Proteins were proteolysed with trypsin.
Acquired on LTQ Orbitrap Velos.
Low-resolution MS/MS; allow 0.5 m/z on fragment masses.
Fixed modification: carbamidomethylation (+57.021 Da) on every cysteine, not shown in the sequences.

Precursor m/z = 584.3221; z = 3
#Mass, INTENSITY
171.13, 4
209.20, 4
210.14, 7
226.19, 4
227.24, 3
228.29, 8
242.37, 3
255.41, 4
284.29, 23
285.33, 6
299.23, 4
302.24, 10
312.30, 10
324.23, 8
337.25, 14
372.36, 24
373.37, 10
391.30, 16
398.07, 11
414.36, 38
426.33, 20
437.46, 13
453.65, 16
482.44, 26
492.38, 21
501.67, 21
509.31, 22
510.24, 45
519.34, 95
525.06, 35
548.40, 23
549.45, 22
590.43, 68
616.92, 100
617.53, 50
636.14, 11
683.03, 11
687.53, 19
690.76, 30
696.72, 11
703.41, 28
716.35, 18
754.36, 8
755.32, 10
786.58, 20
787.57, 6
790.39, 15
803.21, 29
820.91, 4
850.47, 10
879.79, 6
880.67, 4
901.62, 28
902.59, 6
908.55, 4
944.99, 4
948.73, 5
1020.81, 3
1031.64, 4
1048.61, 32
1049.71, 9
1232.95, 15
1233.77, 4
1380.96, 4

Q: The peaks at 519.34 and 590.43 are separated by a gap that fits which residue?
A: With a residue mass of 71.04, alanine (A) matches the gap of 71.09.

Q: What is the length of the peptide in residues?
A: 15 residues in total.

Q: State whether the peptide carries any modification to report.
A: No, there is none to report.

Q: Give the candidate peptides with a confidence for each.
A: FQQGLLVDFLAFPQK - 0.99

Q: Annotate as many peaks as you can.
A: 372.36 = y3 +PQK, 519.34 = y4 +F, 590.43 = y5 +A, 703.41 = y6 +L, 850.47 = y7 +F, 687.53 = b6, 786.58 = b7 +V, 901.62 = b8 +D, 1048.61 = b9 +F, 525.06 = b9 2+, 616.92 = b11 2+ +LA, 690.76 = b12 2+ +F, 803.21 = b14 2+ +PQ, 1031.64 = b9-NH3, 787.57 = b7 isotope, 902.59 = b8 isotope, 1049.71 = b9 isotope

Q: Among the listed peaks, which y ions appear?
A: y3, y4, y5, y6 and y7.

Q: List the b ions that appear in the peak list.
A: b6, b7, b8, b9, b11, b12 and b14.

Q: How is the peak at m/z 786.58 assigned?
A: Ion: b7. m/z: 786.58. Corresponds to the first 7 residues (FQQGLLV), charge 1+.